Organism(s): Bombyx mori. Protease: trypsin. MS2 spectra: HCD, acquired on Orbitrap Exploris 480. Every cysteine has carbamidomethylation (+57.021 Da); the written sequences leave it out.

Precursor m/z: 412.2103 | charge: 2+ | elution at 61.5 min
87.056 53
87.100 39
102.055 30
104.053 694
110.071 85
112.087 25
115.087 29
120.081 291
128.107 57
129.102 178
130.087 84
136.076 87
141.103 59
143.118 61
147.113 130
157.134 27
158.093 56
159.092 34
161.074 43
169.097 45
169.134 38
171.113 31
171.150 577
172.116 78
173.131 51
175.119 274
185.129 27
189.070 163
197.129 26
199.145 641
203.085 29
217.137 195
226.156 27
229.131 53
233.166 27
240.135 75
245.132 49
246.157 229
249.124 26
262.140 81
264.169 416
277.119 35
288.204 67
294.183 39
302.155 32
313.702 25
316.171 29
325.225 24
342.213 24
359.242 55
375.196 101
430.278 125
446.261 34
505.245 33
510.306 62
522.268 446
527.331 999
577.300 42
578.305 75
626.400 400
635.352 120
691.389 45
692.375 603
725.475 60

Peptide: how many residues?
Length: 7 residues.

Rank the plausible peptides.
{"MGIFEAR": "99%"}

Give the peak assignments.
  104.053 imm M
  692.375 y6
  522.268 y4
  120.081 imm F
  175.119 y1
  246.157 y2
  189.070 b2
  635.352 y5
  375.196 y3
  158.093 y1-NH3
  229.131 y2-NH3
  161.074 a2
  505.245 y4-NH3
  302.155 b3
  102.055 imm E
  112.087 imm R-NH3
Probable second peptide in the scan: VVVPAALR, charge 2, m/z 412.77; its peaks: b2 199.145, y2 288.204, y3 359.242, y4 430.278, y5 527.331, y6 626.400